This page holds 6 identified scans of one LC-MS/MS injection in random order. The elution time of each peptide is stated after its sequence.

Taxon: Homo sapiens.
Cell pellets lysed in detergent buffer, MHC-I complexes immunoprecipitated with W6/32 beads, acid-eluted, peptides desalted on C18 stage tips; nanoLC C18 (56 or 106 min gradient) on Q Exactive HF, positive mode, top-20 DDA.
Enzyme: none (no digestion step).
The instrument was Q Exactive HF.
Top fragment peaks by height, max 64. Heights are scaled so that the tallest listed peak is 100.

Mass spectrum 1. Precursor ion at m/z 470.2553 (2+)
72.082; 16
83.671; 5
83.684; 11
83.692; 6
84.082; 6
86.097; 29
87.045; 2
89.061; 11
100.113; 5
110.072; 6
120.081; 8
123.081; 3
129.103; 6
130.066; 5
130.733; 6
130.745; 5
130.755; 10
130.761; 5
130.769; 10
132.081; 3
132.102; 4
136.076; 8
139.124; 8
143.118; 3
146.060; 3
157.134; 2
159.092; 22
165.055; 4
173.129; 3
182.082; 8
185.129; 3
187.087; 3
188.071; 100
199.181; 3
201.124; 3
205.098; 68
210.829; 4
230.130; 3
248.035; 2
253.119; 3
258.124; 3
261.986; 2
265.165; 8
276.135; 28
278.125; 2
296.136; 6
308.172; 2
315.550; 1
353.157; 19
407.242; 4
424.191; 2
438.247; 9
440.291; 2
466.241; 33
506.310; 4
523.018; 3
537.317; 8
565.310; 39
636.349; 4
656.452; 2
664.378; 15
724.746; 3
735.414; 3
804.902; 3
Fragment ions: y1+ (205.098); y2+ (276.135); b3+ (296.136); b4+ (353.157); b5+ (466.241); b6+ (565.310); b7+ (664.378); b8+ (735.414); y1-H2O+ (187.087); y2-H2O+ (258.124); b3-H2O+ (278.125); a5+ (438.247); a6+ (537.317); int. HGI (308.172); int. HGIV (407.242); imm(V) (72.082); imm(L/I) (86.097); imm(H) (110.072); imm(W) (159.092)
Possible identities: {"SAHGIVVAW": "almost certain, 99%"}
tR = 69.6 min

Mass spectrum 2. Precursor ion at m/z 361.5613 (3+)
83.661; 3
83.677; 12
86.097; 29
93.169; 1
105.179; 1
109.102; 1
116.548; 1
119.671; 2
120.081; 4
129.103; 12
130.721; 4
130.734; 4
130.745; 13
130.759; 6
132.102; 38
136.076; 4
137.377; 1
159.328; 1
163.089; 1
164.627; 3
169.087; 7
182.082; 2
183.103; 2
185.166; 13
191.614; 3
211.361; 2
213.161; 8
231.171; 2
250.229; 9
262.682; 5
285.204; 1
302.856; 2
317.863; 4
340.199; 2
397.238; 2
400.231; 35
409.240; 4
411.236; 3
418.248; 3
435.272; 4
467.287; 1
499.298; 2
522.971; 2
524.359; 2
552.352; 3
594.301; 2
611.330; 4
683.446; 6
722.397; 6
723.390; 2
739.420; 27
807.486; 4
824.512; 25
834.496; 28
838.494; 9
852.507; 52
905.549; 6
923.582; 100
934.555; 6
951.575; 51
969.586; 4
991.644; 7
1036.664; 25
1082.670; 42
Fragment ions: y1+ (132.102); y2+ (231.171); y6+ (683.446); b2+ (285.204); b3+ (400.231); b5+ (611.330); b6+ (739.420); b7+ (852.507); b8+ (951.575); y2-H2O+ (213.161); b3-H2O++ (191.614); b5-NH3+ (594.301); b6-NH3+ (722.397); b7-H2O+ (834.496); b7-NH3++ (418.248); b8-NH3+ (934.555); b8-H2O++ (467.287); a7+ (824.512); a8+ (923.582); prec+ (1082.670); int. PNK (340.199); int. PNKLV (552.352); imm(L/I) (86.097)
Possible identities: {"RKDPNKLVL": "almost certain, 99%"}
tR = 42.9 min

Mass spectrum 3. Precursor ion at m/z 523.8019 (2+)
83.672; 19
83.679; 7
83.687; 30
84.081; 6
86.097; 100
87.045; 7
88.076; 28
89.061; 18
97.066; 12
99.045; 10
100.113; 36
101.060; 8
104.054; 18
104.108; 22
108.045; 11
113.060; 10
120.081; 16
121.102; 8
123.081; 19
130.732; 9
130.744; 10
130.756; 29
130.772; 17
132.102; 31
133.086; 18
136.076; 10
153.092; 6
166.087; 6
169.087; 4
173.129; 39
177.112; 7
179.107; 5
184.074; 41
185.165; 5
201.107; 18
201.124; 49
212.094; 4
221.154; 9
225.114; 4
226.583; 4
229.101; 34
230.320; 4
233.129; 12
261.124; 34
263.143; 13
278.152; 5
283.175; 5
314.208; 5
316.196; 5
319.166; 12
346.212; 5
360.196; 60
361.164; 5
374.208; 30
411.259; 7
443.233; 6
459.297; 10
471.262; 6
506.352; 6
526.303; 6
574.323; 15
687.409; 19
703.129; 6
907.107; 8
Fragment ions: y1+ (132.102); y2+ (263.143); y3+ (360.196); b2+ (201.124); b3+ (314.208); b4+ (411.259); b5+ (574.323); b6+ (687.409); a2+ (173.129); int. LPY (374.208); int. PYLP (471.262); imm(L/I) (86.097); imm(M) (104.054); imm(Y) (136.076)
Possible identities: {"SLLPYLPML": "almost certain, 99%"}
tR = 109.7 min

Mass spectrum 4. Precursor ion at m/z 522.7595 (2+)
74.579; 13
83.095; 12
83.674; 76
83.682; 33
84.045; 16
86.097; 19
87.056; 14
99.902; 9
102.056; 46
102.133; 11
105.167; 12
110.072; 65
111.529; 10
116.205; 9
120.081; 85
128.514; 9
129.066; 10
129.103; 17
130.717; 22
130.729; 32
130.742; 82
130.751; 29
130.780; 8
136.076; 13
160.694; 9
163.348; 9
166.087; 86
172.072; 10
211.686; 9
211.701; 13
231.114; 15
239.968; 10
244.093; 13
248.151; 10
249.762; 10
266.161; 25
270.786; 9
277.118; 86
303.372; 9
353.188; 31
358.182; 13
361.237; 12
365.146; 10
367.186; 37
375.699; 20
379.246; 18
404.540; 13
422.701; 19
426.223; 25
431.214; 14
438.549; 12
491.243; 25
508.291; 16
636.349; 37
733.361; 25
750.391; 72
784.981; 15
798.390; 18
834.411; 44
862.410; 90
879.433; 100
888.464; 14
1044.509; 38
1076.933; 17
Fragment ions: y1+ (166.087); b2+ (266.161); b3+ (379.246); b4+ (508.291); b6+ (636.349); b7+ (750.391); b7++ (375.699); b8+ (879.433); y2-H2O+ (277.118); b2-H2O+ (248.151); b3-H2O+ (361.237); b7-NH3+ (733.361); b7-NH3++ (367.186); b8-NH3+ (862.410); b8-H2O++ (431.214); prec+ (1044.509); int. AG (129.066); int. GN (172.072); int. NE (244.093); imm(E-H2O) (84.045); imm(L/I) (86.097); imm(N) (87.056); imm(E) (102.056); imm(H) (110.072); imm(F) (120.081)
Possible identities: {"HKIEAGNEF": "almost certain, 99%"}
tR = 35.8 min

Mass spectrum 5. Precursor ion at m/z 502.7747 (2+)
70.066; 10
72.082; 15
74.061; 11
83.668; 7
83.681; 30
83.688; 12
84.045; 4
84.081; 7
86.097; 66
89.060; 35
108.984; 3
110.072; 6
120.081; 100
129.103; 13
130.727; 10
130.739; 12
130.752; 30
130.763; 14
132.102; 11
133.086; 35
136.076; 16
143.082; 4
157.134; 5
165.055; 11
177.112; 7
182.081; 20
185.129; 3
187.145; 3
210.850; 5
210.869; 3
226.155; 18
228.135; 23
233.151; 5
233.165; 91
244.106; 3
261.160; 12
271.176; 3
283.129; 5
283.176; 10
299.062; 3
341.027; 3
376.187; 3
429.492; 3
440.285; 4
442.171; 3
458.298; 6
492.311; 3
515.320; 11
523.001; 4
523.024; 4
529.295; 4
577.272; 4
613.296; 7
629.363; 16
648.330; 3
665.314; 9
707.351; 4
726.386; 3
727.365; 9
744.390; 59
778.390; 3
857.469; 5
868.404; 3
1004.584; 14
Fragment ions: y1+ (132.102); y2+ (233.151); y4+ (458.298); y5+ (515.320); y6+ (629.363); y7+ (744.390); y8+ (857.469); b2+ (261.160); b3+ (376.187); y4-H2O+ (440.285); y7-NH3+ (727.365); a2+ (233.165); int. PK (226.155); int. GPK (283.176); imm(P) (70.066); imm(T) (74.061); imm(K-NH3) (84.081); imm(L/I) (86.097); imm(F) (120.081)
Possible identities: {"FLDNGPKTI": "almost certain, 99%"}
tR = 50.9 min

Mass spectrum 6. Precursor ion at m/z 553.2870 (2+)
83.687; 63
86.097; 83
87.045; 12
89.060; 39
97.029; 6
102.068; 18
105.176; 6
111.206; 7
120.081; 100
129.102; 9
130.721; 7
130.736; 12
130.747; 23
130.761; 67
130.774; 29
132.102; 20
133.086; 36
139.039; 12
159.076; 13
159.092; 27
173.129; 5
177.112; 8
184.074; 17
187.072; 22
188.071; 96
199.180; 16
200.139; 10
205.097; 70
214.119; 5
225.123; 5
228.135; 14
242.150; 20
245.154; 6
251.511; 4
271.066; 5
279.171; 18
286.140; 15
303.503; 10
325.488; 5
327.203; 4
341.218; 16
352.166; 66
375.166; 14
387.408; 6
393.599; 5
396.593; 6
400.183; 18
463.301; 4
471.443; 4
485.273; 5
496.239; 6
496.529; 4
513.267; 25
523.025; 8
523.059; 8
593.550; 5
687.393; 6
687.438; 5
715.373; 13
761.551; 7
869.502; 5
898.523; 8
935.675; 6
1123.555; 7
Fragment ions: y1+ (205.097); y2+ (352.166); b2+ (187.072); b3+ (286.140); b4+ (400.183); b5+ (513.267); b5-NH3+ (496.239); a2+ (159.076); a5+ (485.273); int. VNI (327.203); int. NIL (341.218); imm(L/I) (86.097); imm(F) (120.081); imm(W) (159.092)
Possible identities: {"DAVNILQFW": "almost certain, 99%"}
tR = 103.4 min